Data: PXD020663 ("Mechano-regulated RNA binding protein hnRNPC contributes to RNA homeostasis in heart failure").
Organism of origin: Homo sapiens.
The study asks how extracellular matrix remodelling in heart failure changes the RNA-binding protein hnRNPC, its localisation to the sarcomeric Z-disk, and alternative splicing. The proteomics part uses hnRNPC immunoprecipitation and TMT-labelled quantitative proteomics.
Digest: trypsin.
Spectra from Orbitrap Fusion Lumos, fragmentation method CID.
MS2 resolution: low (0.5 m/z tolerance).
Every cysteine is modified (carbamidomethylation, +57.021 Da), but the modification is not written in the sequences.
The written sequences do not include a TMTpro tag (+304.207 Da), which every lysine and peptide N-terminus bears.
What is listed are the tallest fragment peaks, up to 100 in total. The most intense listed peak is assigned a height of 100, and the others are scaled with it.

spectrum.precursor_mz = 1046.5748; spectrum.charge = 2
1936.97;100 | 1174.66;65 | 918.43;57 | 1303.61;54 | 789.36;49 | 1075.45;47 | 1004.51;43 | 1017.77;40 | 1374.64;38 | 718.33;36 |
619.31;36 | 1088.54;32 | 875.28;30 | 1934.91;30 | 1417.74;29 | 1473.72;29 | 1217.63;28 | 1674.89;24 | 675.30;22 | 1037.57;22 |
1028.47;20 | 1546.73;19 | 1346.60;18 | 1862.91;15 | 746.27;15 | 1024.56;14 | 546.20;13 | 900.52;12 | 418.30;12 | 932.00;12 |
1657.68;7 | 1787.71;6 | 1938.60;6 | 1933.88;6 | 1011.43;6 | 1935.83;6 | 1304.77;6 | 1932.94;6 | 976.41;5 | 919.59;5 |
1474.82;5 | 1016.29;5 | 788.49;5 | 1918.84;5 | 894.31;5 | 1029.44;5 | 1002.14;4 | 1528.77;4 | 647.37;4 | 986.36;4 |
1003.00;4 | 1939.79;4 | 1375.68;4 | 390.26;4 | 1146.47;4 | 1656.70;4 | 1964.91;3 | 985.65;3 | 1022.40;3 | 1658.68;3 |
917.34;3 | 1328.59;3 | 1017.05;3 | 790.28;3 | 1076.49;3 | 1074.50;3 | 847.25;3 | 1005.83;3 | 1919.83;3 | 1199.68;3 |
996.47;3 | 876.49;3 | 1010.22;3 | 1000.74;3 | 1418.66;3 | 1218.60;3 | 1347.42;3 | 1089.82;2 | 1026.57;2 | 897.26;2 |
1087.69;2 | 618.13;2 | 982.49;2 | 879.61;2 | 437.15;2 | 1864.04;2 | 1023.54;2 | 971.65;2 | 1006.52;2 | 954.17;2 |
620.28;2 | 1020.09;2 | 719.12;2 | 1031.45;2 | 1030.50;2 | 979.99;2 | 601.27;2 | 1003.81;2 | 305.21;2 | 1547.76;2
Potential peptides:
  LQEAEEAVEAVN[Ammonia-loss]AK | leaning, 75%
Measured neutral mass: 2091.135 Da
Annotated peaks:
m/z 619.31: y3
m/z 718.33: y4
m/z 789.36: y5
m/z 918.43: y6
m/z 1017.77: y7
m/z 1088.54: y8
m/z 1217.63: y9
m/z 1346.60: y10
m/z 1417.74: y11
m/z 1546.73: y12
m/z 1674.89: y13
m/z 418.30: b1
m/z 546.20: b2
m/z 675.30: b3
m/z 746.27: b4
m/z 875.28: b5
m/z 1004.51: b6
m/z 1075.45: b7
m/z 1174.66: b8
m/z 1303.61: b9
m/z 1374.64: b10
m/z 1473.72: b11
m/z 601.27: y3-H2O
m/z 900.52: y6-H2O
m/z 1199.68: y9-H2O
m/z 1328.59: y10-H2O
m/z 1528.77: y12-H2O
m/z 1656.70: y13-H2O
m/z 1657.68: y13-NH3
m/z 986.36: b6-H2O
m/z 390.26: a1
m/z 647.37: a3
m/z 976.41: a6
m/z 1037.57: prec-H2O^2+
m/z 620.28: y3 M+1
m/z 790.28: y5 M+1
m/z 919.59: y6 M+1
m/z 1076.49: b7 M+1
m/z 1218.60: y9 M+1
m/z 1304.77: b9 M+1
m/z 1347.42: y10 M+1
m/z 1375.68: b10 M+1
m/z 1418.66: y11 M+1
m/z 1474.82: b11 M+1
m/z 1547.76: y12 M+1
m/z 1658.68: y13-NH3 M+1